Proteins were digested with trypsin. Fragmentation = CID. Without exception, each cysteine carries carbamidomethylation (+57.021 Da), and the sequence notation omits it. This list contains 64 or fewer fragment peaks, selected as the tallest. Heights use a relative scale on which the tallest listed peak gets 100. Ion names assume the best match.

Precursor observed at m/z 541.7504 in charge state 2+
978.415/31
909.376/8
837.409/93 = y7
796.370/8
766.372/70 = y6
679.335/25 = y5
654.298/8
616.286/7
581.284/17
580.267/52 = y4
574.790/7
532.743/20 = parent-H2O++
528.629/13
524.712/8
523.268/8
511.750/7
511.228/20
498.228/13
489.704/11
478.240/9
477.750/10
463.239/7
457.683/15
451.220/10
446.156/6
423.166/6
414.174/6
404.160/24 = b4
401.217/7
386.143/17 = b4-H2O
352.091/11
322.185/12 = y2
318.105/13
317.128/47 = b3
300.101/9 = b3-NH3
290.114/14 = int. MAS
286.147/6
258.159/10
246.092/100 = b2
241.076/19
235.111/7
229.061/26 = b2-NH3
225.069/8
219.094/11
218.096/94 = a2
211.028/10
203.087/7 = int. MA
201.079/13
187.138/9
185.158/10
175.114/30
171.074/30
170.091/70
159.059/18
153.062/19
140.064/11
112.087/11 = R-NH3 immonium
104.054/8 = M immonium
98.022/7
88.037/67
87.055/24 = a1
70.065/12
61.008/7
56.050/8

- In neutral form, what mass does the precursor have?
  By the relation M = (m/z − 1.00728) × 2, M is 1081.486 Da.

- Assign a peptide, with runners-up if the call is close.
  1. NMASVEEFR (99%)

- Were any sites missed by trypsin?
  Zero.